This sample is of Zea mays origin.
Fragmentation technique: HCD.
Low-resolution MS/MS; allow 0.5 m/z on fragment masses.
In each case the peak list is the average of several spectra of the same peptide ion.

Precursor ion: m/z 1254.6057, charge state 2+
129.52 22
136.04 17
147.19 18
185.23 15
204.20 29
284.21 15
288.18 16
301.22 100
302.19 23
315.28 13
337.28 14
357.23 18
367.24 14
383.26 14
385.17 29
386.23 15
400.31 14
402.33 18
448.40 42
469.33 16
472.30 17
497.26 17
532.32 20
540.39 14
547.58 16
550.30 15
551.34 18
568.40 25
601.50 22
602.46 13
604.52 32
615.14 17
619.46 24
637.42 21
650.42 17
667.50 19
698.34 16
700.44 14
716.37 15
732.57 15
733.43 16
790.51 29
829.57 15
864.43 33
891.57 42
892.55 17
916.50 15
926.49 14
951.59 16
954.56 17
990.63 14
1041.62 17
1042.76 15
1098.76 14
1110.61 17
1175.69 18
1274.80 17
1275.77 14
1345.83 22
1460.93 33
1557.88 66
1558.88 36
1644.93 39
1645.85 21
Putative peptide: DGETFSNISPN[Deamidated]AVNAVTWGVFPGK
Probability correct: 0.98
Next best: none
Theoretical neutral mass: 2507.1969 Da
Bonds covered: 17 of 23
From protein: Methylenetetrahydrofolate reductase (NADH) 1 (Q9SE94)
Protein positions: 500-523
Taxon: Zea mays
Identified fragments:
129.52 22 ?
136.04 17 ?
147.19 18 y1
185.23 15 ?
204.20 29 y2
284.21 15 b3-18 or y3-17
288.18 16 ?
301.22 100 y3
302.19 23 b3
315.28 13 ?
337.28 14 ?
357.23 18 ?
367.24 14 ?
383.26 14 ?
385.17 29 b4-18
386.23 15 ?
400.31 14 ?
402.33 18 ?
448.40 42 y4
469.33 16 ?
472.30 17 ?
497.26 17 ?
532.32 20 b5-18
540.39 14 ?
547.58 16 ?
550.30 15 b5
551.34 18 ?
568.40 25 ?
601.50 22 ?
602.46 13 ?
604.52 32 y6
615.14 17 ?
619.46 24 b6-18
637.42 21 b6
650.42 17 ?
667.50 19 ?
698.34 16 ?
700.44 14 ?
716.37 15 ?
732.57 15 ?
733.43 16 b7-18
790.51 29 y7
829.57 15 ?
864.43 33 b8
891.57 42 y8
892.55 17 y8 isotope
916.50 15 ?
926.49 14 ?
951.59 16 b9
954.56 17 ?
990.63 14 y9
1041.62 17 ?
1042.76 15 ?
1098.76 14 ?
1110.61 17 ?
1175.69 18 y11
1274.80 17 y12
1275.77 14 y12 isotope
1345.83 22 y13
1460.93 33 y14
1557.88 66 y15
1558.88 36 y15 isotope
1644.93 39 y16
1645.85 21 y16 isotope